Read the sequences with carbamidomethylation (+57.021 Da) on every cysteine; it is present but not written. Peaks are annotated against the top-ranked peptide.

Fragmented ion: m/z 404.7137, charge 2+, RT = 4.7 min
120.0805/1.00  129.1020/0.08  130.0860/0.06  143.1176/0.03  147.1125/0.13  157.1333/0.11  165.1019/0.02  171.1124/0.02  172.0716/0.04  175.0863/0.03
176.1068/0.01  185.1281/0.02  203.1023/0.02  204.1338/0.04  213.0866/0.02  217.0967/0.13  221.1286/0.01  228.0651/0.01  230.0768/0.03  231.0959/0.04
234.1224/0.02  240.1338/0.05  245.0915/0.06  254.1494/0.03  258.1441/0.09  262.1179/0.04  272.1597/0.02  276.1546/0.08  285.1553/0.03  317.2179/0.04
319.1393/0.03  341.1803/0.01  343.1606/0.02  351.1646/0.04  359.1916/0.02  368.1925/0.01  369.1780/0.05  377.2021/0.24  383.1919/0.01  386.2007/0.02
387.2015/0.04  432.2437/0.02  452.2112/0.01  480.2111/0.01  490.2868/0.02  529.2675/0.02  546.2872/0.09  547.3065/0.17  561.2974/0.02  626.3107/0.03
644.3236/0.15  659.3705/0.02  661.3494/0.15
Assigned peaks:
mz,ion
120.0805,imm F
129.1020,y1-H2O
130.0860,y1-NH3
143.1176,int GI-CO
147.1125,y1
171.1124,int GI
172.0716,int NG
203.1023,int TE-CO
213.0866,int TE-H2O
231.0959,int TE
234.1224,a2
245.0915,b2-NH3
254.1494,int GIT-H2O
258.1441,y2-H2O
262.1179,b2
272.1597,int GIT
276.1546,y2
285.1553,int NGI
319.1393,b3
359.1916,y3-H2O
377.2021,y3
386.2007,int NGIT
490.2868,y4
547.3065,y5
644.3236,y6-NH3
661.3494,y6
Putative peptide: FNGITEK, 0.99
PTMs: none | Molecular formula: C36H57N9O12 | Mass error: +0.2 ppm | Backbone bonds with an ion: 6 of 6 | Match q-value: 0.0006 | Neutral mass: 807.413 Da

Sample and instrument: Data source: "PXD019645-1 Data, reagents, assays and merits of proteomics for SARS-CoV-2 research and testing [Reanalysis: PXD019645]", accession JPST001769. The digestion used trypsin. Measured on Orbitrap Fusion Lumos.